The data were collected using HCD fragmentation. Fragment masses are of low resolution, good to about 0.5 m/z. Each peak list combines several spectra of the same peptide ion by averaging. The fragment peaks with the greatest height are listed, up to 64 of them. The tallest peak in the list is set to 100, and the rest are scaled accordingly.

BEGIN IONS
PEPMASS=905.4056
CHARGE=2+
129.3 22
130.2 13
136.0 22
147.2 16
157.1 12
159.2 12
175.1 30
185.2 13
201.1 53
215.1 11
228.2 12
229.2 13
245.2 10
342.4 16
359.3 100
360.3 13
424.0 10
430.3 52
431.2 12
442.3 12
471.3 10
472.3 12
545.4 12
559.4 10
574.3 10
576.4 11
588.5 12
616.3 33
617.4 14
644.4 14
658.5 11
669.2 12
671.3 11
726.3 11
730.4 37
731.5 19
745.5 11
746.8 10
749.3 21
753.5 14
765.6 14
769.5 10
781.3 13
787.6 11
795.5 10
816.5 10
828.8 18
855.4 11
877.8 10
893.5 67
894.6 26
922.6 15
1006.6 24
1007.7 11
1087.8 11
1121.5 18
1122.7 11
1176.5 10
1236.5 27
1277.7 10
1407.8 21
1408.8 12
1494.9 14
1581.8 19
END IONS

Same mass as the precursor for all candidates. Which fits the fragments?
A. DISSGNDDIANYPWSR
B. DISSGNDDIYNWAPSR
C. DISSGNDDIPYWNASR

B fits best. The matched b and y ions number 11 for A, 14 for B and 10 for C.

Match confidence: 0.99
Peaks accounted for: 175.1 y1+, 359.3 y3+, 430.3 y4+, 616.3 y5+, 730.4 y6+, 893.5 y7+, 1006.6 y8+, 1121.5 y9+, 1236.5 y10+, 1407.8 y12+, 1494.9 y13+, 1581.8 y14+, 229.2 b2+, 574.3 b6+, 157.1 y1-H2O+, 245.2 y2-NH3+, 442.3 b5-H2O+, 671.3 b7-H2O+, 1176.5 b11-H2O+, 201.1 a2+, 136.0 imm Y, 159.2 imm W, 360.3 y3+ 13C, 431.2 y4+ 13C, 617.4 y5+ 13C, 731.5 y6+ 13C, 894.6 y7+ 13C, 1007.7 y8+ 13C, 1408.8 y12+ 13C